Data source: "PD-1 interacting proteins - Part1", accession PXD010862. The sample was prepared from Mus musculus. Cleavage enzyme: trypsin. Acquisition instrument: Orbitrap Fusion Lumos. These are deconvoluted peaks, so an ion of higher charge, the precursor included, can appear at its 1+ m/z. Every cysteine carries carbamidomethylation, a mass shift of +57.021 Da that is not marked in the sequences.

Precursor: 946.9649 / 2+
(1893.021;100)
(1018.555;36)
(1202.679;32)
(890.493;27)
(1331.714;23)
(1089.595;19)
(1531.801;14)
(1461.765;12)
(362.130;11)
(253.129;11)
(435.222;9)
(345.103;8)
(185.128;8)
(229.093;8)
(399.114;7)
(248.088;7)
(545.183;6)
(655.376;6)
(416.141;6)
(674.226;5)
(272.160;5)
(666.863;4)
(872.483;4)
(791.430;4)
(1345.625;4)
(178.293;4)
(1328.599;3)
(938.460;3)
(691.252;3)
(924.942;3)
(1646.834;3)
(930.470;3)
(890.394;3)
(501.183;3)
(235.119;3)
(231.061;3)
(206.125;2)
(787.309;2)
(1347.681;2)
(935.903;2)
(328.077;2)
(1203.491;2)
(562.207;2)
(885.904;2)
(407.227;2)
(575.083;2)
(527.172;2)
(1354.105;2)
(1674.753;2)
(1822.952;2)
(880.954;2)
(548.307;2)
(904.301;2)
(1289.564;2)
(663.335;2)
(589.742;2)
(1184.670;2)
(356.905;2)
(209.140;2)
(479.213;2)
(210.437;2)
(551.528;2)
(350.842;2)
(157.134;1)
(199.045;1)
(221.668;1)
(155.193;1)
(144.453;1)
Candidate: LASYLDKVQALEEANND [0.99]
Modifications: none; Chemical formula: C81H129N21O31; Calculated mass: 1891.9163 Da; Explained intensity: 57%; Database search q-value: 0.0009; From protein: Keratin, type I cytoskeletal 9 (KRT9, P35527); Observed mass: 1891.915 Da; Specificity: one end was not made by the enzyme
Peaks accounted for:
| m/z | ion |
|---|---|
| 157.13 | a2 |
| 185.13 | b2 |
| 229.09 | int(NN) |
| 231.06 | y2-NH3 |
| 248.09 | y2 |
| 272.16 | b3 |
| 345.10 | y3-NH3 |
| 362.13 | y3 |
| 407.23 | a4 |
| 416.14 | y4-NH3 |
| 435.22 | b4 |
| 479.21 | int(SYLD) |
| 545.18 | y5-NH3 |
| 548.31 | b5 |
| 562.21 | y5 |
| 663.34 | b6 |
| 674.23 | y6-NH3 |
| 691.25 | y6 |
| 787.31 | y7-NH3 |
| 791.43 | b7 |
| 872.48 | b8-H2O |
| 890.49 | b8 |
| 938.46 | precursor-NH3^2 |
| 1018.56 | b9 |
| 1089.60 | b10 |
| 1184.67 | b11-H2O |
| 1202.68 | b11 |
| 1328.60 | y12-NH3 |
| 1331.71 | b12 |
| 1345.63 | y12 |
| 1531.80 | b14 |